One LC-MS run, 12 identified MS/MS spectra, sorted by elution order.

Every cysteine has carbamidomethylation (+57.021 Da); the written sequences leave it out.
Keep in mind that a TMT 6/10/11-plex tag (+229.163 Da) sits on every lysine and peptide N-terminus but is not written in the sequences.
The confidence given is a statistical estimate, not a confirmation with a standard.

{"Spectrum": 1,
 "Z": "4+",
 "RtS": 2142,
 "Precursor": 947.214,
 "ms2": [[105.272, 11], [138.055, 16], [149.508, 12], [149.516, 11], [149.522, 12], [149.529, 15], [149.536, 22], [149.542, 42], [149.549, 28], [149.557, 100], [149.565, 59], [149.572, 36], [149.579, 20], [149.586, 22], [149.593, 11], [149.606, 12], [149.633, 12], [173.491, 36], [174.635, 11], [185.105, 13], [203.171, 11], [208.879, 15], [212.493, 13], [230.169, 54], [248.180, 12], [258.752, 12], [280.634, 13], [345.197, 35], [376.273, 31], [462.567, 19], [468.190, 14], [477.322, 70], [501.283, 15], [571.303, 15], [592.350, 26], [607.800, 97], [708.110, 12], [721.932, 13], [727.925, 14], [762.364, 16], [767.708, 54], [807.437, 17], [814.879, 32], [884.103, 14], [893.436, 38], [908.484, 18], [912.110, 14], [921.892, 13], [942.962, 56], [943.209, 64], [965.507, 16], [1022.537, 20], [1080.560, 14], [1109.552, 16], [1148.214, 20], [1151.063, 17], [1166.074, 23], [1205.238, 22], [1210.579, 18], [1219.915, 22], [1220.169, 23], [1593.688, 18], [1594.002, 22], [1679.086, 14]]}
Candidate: DSRPSQAAGDNQGDEAKDQTFSGGTSQDTK
Match confidence: 90%
Elemental formula: C146[13C]12H252N43[15N]3O61; Share of listed intensity explained: 40%; Bonds covered: 12 of 29; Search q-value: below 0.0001
Peak assignments: 230.17: tag ion | 345.20: b1+ | 376.27: y1+ | 477.32: y2+ | 571.30: b3-NH3+ | 592.35: y3+ | 607.80: b10++ | 767.71: b18+++ | 807.44: y5+ | 814.88: b14++ | 908.48: y6+ | 942.96: parent-NH3++++ | 943.21: parent-NH3++++ isotope | 965.51: y7+ | 1022.54: y8+ | 1109.55: y9+ | 1151.06: b18++

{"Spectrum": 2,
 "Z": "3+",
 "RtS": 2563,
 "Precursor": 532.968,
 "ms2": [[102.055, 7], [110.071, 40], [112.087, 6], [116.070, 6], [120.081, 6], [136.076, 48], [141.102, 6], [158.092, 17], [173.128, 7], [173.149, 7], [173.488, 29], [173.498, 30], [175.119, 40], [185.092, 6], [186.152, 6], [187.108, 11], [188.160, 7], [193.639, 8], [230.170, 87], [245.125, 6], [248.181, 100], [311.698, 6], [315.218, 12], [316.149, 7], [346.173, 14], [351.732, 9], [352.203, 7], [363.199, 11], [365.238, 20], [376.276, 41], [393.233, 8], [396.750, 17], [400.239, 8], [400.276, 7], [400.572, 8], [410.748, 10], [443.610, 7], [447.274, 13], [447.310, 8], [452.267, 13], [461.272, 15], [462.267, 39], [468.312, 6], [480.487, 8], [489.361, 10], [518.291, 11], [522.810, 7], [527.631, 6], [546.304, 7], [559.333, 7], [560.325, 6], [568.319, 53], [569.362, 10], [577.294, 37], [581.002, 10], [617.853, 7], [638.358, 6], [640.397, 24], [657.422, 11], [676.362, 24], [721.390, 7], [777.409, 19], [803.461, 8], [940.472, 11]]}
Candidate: RVTAYTVDVTSR
Match confidence: 99%
Elemental formula: C66[13C]4H118N19[15N]O22; Share of listed intensity explained: 50%; Bonds covered: 8 of 11; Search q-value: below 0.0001
Peak assignments: 112.09: imm(R-NH3) | 136.08: imm(Y) | 158.09: y1-NH3+ | 175.12: y1+ | 193.64: b1++ | 230.17: tag ion | 245.13: y2-NH3+ | 316.15: internal TVD | 346.17: y3-NH3+ | 363.20: y3+ | 410.75: b5++ | 452.27: b6-H2O++ | 461.27: b6++ | 462.27: y4+ | 468.31: b2-NH3+ | 568.32: b8++ | 569.36: b3-NH3+ | 577.29: y5+ | 617.85: b9++ | 640.40: b4-NH3+ | 657.42: b4+ | 676.36: y6+ | 777.41: y7+ | 803.46: b5-NH3+ | 940.47: y8+

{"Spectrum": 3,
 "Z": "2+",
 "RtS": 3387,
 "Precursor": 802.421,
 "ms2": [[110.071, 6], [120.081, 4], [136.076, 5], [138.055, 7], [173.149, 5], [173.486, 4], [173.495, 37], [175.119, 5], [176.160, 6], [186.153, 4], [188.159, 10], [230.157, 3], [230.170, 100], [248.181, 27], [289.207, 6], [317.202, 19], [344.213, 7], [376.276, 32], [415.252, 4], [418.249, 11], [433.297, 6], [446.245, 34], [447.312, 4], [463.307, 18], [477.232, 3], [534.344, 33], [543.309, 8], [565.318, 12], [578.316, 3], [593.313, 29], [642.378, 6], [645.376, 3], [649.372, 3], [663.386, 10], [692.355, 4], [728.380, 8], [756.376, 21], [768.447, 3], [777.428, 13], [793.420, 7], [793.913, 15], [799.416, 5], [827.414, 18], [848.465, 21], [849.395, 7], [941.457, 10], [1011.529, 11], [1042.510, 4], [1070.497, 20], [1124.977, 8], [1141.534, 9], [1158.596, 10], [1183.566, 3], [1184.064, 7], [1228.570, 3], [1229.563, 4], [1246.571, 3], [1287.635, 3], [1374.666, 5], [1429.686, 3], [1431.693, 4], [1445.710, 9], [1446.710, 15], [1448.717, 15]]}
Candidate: SEFYANEASK
Match confidence: 99%
Elemental formula: C66[13C]8H112N14[15N]2O23; Share of listed intensity explained: 67%; Bonds covered: 9 of 9; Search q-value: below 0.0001
Peak assignments: 120.08: imm(F) | 136.08: imm(Y) | 230.17: tag ion | 289.21: a1+ | 317.20: b1+ | 376.28: y1+ | 418.25: a2+ | 446.25: b2+ | 463.31: y2+ | 534.34: y3+ | 565.32: a3+ | 593.31: b3+ | 645.38: y4-H2O+ | 663.39: y4+ | 728.38: a4+ | 756.38: b4+ | 777.43: y5+ | 793.42: parent-H2O++ | 793.91: parent-NH3++ | 799.42: a5+ | 827.41: b5+ | 848.47: y6+ | 941.46: b6+ | 1011.53: y7+ | 1042.51: a7+ | 1070.50: b7+ | 1141.53: b8+ | 1158.60: y8+ | 1228.57: b9+ | 1229.56: b9+ isotope | 1287.64: y9+

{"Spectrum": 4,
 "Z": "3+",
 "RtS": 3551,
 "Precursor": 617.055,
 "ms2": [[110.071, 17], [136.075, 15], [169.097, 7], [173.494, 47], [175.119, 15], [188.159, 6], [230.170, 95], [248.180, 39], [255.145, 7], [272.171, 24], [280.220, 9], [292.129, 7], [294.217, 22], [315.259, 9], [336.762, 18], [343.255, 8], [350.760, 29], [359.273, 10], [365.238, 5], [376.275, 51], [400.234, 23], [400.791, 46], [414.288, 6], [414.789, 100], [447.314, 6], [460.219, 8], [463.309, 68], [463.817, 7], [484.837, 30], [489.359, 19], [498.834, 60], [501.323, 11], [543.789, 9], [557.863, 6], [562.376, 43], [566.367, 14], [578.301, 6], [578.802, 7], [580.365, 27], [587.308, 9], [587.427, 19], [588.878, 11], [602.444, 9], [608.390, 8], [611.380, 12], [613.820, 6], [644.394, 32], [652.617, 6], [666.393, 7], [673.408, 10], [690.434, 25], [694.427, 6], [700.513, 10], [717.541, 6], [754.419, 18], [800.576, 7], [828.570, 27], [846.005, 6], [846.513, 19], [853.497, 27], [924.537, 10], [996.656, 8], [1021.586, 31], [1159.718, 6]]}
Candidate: KLQPAYQVSK
Match confidence: 99%
Elemental formula: C77[13C]12H148N17[15N]3O21; Share of listed intensity explained: 59%; Bonds covered: 9 of 9; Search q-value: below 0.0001
Peak assignments: 136.08: imm(Y) | 169.10: internal PA | 230.17: tag ion | 292.13: internal YQ | 294.22: b1++ | 350.76: b2++ | 376.28: y1+ | 414.79: b3++ | 460.22: internal QPAY | 463.31: y2+ | 498.83: b5++ | 562.38: y3+ | 580.37: b6++ | 587.43: b1+ | 611.38: parent-NH3+++ | 644.39: b7++ | 673.41: y4-NH3+ | 690.43: y4+ | 700.51: b2+ | 800.58: a3+ | 828.57: b3+ | 853.50: y5+ | 924.54: y6+ | 996.66: b5+ | 1021.59: y7+ | 1159.72: b6+

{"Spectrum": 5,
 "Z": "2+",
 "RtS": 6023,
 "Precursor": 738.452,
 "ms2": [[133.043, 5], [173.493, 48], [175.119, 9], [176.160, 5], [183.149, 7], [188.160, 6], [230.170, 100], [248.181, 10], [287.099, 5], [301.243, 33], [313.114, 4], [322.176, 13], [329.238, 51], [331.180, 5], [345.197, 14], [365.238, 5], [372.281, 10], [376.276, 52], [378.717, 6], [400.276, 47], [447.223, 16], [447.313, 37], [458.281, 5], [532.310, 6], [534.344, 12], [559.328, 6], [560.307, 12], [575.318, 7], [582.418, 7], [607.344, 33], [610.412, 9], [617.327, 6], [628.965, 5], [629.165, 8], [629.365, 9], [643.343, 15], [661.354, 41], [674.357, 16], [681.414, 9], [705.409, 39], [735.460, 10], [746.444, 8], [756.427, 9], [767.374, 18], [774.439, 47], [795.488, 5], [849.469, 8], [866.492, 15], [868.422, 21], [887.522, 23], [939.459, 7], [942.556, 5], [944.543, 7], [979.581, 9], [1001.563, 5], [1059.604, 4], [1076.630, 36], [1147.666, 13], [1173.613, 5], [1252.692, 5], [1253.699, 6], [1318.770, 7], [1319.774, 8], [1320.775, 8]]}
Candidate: VAPIQGFSAK
Match confidence: 99%
Elemental formula: C63[13C]8H116N14[15N]2O17; Share of listed intensity explained: 45%; Bonds covered: 8 of 9; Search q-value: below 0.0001
Peak assignments: 230.17: tag ion | 301.24: a1+ | 329.24: b1+ | 372.28: a2+ | 376.28: y1+ | 400.28: b2+ | 447.31: y2+ | 534.34: y3+ | 582.42: a4+ | 610.41: b4+ | 681.41: y4+ | 795.49: b6+ | 849.47: y6-NH3+ | 866.49: y6+ | 942.56: b7+ | 979.58: y7+ | 1059.60: y8-NH3+ | 1076.63: y8+ | 1147.67: y9+
Probable second peptide in the scan: GCITIIGGGDTATCCAK [z=3] - 447.22: b2+ | 560.31: b3+ | 607.34: y3+ | 661.35: b4+ | 767.37: y4+ | 774.44: b5+ | 868.42: y5+ | 887.52: b6+ | 939.46: y6+ | 944.54: b7+ | 1001.56: b8+ | 1173.61: b10+

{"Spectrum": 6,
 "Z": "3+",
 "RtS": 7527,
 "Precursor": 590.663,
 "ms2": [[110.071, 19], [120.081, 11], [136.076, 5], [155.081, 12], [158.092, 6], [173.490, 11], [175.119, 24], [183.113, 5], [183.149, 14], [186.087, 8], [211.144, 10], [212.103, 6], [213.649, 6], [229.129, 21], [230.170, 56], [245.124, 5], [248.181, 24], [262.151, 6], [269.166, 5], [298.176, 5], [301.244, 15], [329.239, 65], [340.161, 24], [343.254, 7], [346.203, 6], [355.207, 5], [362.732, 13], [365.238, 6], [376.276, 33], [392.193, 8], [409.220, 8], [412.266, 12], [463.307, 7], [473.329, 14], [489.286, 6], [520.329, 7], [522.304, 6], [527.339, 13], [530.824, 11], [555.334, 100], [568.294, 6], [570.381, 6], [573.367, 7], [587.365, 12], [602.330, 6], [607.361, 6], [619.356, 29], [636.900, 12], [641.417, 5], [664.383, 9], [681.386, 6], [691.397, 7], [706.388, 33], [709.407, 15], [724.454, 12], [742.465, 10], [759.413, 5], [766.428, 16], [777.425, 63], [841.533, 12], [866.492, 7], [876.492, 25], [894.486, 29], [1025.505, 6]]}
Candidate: VPEPGGQVASPLFSR
Match confidence: 99%
Elemental formula: C77[13C]4H129N20[15N]O23; Share of listed intensity explained: 66%; Bonds covered: 12 of 14; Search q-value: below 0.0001
Peak assignments: 120.08: imm(F) | 155.08: internal PG | 158.09: y1-NH3+ | 175.12: y1+ | 183.15: internal PL-CO | 186.09: internal GQ | 211.14: internal PL | 212.10: internal PGG | 230.17: tag ion | 245.12: y2-NH3+ | 262.15: y2+ | 298.18: internal SPL | 301.24: a1+ | 329.24: b1+ | 340.16: internal PGGQ | 392.19: y3-NH3+ | 409.22: y3+ | 522.30: y4+ | 527.34: a3+ | 555.33: b3+ | 602.33: y5-NH3+ | 619.36: y5+ | 691.40: b5-H2O+ | 706.39: y6+ | 709.41: b5+ | 759.41: y7-H2O+ | 766.43: b6+ | 777.43: y7+ | 866.49: a7+ | 876.49: y8+ | 894.49: b7+

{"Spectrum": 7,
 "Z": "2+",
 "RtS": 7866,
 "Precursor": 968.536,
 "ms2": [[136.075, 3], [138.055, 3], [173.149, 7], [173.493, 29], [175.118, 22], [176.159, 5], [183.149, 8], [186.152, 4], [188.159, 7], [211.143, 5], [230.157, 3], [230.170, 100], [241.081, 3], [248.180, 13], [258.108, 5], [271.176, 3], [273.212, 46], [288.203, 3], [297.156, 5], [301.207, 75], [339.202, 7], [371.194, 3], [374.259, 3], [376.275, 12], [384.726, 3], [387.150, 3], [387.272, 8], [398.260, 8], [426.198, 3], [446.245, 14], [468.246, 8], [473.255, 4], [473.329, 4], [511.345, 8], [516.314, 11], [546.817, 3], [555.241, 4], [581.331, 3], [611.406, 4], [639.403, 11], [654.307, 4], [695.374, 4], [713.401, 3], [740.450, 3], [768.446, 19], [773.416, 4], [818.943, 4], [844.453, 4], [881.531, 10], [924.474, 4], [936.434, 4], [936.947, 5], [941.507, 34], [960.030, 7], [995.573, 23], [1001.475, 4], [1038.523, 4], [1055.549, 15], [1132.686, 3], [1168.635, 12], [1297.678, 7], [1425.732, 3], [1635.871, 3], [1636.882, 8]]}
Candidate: APLQELNPAQEEVLR
Match confidence: 99%
Elemental formula: C82[13C]4H143N22[15N]O27; Share of listed intensity explained: 78%; Bonds covered: 13 of 14; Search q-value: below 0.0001
Peak assignments: 175.12: y1+ | 183.15: internal PL-CO | 211.14: internal PL | 230.17: tag ion | 258.11: internal QE | 271.18: y2-NH3+ | 273.21: a1+ | 288.20: y2+ | 297.16: internal PAQ | 301.21: b1+ | 339.20: internal PLQ | 371.19: internal LQE | 387.15: internal QEE | 387.27: y3+ | 398.26: b2+ | 426.20: internal PAQE | 468.25: internal PLQE | 511.35: b3+ | 516.31: y4+ | 555.24: internal PAQEE | 581.33: internal PLQEL | 611.41: a4+ | 639.40: b4+ | 654.31: internal PAQEEV | 695.37: internal PLQELN | 740.45: a5+ | 768.45: b5+ | 773.42: y6+ | 844.45: y7+ | 881.53: b6+ | 924.47: y8-NH3+ | 941.51: y8+ | 960.03: parent-NH3++ | 995.57: b7+ | 1038.52: y9-NH3+ | 1055.55: y9+ | 1168.64: y10+ | 1297.68: y11+ | 1425.73: y12+ | 1635.87: y14+

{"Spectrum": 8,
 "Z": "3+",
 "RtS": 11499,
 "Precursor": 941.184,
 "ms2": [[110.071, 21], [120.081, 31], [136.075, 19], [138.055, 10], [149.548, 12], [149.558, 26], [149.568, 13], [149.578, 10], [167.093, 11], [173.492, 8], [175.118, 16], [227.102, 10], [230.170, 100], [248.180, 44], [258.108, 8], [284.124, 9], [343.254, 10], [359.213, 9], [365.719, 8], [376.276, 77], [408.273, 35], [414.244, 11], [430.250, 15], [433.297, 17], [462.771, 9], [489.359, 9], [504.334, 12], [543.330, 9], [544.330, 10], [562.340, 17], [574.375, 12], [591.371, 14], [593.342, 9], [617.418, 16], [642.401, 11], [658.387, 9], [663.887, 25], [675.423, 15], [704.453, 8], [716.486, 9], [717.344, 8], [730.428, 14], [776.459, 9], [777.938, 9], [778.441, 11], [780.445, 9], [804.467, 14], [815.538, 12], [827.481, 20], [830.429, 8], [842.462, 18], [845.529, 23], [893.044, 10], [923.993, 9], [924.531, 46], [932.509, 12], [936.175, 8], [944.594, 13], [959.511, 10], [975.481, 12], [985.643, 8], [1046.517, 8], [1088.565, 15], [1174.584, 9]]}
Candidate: ISVEDSDAQLLTGPELPPPGAEK
Match confidence: 85%
Could also be: other 15%
Elemental formula: C119[13C]8H207N27[15N]2O42; Share of listed intensity explained: 33%; Bonds covered: 8 of 22; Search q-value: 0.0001
Peak assignments: 230.17: tag ion | 258.11: internal GAE | 284.12: internal GPE | 343.25: b1+ | 365.72: y5++ | 376.28: y1+ | 414.24: y6++ | 462.77: y7++ | 730.43: y5+ | 827.48: y6+ | 924.53: y7+ | 975.48: b7+ | 1046.52: b8+ | 1174.58: b9+
Probable second peptide in the scan: EAIVTSEELGQDLEHVEVLQK [z=3] - 430.25: b2+ | 504.33: y2+ | 543.33: b3+ | 617.42: y3+ | 642.40: b4+ | 716.49: y4+ | 845.53: y5+ | 944.59: y6+ | 1088.57: b8+

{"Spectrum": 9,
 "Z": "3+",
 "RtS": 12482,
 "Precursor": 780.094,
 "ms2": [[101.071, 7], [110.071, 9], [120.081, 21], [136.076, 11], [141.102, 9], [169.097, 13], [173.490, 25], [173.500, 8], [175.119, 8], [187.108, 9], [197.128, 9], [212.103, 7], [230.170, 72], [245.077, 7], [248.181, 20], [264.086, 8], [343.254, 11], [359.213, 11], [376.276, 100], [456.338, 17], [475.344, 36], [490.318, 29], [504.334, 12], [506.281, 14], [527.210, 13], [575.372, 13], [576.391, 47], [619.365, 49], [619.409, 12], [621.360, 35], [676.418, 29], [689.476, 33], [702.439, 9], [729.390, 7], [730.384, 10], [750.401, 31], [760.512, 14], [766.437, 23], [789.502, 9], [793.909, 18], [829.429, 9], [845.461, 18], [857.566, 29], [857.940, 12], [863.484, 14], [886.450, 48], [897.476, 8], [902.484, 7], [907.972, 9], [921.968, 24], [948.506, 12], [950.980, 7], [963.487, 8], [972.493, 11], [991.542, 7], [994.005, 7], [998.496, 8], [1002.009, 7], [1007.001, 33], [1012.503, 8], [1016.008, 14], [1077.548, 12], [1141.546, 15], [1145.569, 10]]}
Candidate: EFLPEGQDVSAFITAQK
Match confidence: 99%
Elemental formula: C101[13C]8H170N22[15N]2O32; Share of listed intensity explained: 33%; Bonds covered: 11 of 16; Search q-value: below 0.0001
Peak assignments: 101.07: imm(Q) | 120.08: imm(F) | 230.17: tag ion | 359.21: b1+ | 376.28: y1+ | 504.33: y2+ | 506.28: b2+ | 527.21: internal PEGQD | 575.37: y3+ | 619.37: b3+ | 676.42: y4+ | 789.50: y5+ | 845.46: b5+ | 902.48: b6+ | 1145.57: b8+
Probable second peptide in the scan: ILYM(ox)MDEINNPALTVK [z=3] - 456.34: b2+ | 475.34: y2+ | 576.39: y3+ | 689.48: y4+ | 760.51: y5+ | 766.44: b4+ | 857.57: y6+ | 897.48: b5+ | 1012.50: b6+ | 1141.55: b7+

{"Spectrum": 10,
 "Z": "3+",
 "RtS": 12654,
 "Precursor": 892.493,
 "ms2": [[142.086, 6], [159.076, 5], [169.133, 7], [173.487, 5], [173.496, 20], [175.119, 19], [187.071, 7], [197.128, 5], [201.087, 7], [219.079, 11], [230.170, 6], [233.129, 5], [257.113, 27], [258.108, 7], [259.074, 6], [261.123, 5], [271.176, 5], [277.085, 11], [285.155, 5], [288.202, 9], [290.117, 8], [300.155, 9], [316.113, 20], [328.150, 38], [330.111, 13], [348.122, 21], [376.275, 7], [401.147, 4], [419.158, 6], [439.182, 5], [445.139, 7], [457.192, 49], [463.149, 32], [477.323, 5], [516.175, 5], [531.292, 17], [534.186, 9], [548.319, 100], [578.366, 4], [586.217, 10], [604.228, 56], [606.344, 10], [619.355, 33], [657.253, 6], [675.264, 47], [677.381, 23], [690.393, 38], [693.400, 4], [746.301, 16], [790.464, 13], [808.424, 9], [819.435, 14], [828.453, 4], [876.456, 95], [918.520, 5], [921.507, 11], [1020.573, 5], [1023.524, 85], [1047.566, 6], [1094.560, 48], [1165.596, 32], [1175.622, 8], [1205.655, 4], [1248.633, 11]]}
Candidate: ASAFALQEQPVVNAVIDDTTK
Match confidence: 90%
Elemental formula: C113[13C]8H197N27[15N]2O38; Share of listed intensity explained: 11%; Bonds covered: 14 of 20; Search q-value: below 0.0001
Peak assignments: 230.17: tag ion | 376.28: y1+ | 477.32: y2+ | 578.37: y3+ | 606.34: b4+ | 677.38: b5+ | 693.40: y4+ | 790.46: b6+ | 808.42: y5+ | 918.52: b7+ | 921.51: y6+ | 1020.57: y7+ | 1047.57: b8+ | 1175.62: b9+ | 1205.66: y9+

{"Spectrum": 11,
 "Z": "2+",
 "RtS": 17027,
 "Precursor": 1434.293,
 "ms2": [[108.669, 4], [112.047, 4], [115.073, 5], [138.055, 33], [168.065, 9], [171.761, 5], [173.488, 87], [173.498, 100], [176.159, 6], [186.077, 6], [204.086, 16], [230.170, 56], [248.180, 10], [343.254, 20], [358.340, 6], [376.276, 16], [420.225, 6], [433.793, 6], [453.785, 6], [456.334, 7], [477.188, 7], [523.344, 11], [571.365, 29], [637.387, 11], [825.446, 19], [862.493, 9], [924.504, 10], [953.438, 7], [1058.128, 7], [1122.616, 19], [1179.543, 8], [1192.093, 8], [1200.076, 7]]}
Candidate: LLDFGSLSNLQVTQPTVGMNFK
Match confidence: 90%
Elemental formula: C124[13C]8H213N29[15N]2O37S; Share of listed intensity explained: 35%; Bonds covered: 9 of 21; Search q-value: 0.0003
Peak assignments: 230.17: tag ion | 343.25: b1+ | 376.28: y1+ | 456.33: b2+ | 523.34: y2+ | 571.37: b3+ | 637.39: y3+ | 825.45: y5+ | 862.49: b6+ | 1122.62: y8+

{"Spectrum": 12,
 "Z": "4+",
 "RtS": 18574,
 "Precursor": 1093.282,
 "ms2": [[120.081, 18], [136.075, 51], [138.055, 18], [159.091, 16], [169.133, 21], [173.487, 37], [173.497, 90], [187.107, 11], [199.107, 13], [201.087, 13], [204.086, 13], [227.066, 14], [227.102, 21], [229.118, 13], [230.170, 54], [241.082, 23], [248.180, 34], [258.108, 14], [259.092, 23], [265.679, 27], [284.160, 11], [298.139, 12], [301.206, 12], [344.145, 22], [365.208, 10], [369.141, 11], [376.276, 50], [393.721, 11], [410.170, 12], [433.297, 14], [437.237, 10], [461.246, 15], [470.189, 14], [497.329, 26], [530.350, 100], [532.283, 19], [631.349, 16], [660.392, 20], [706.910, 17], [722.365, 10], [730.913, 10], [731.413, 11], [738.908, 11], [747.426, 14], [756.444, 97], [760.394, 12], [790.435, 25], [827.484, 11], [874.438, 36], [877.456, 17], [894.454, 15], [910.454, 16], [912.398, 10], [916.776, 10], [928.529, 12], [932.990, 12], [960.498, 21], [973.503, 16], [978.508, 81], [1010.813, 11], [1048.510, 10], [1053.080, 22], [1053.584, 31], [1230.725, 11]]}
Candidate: VTCTVSTPDGAELDVDVVENHDGTFDIYYTAPEPGK
Match confidence: 90%
Elemental formula: C186[13C]8H295N43[15N]2O67S; Share of listed intensity explained: 43%; Bonds covered: 10 of 35; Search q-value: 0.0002
Peak assignments: 120.08: imm(F) | 136.08: imm(Y) | 230.17: tag ion | 258.11: internal GAE | 265.68: y3++ | 298.14: internal APE | 376.28: y1+ | 433.30: y2+ | 470.19: internal PDGAE | 530.35: y3+ | 756.44: y5+ | 790.44: b5+ | 827.48: y6+ | 877.46: b6+ | 894.45: y14++ | 928.53: y7+ | 960.50: b7-H2O+ | 978.51: b7+

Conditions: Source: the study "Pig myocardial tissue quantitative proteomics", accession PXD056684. Taxon: Sus scrofa domesticus. Conditions of this sample: strain: Large White; material: myocardial tissue. Proteins were proteolysed with trypsin. Fragment spectra were generated by HCD and measured on Orbitrap Fusion.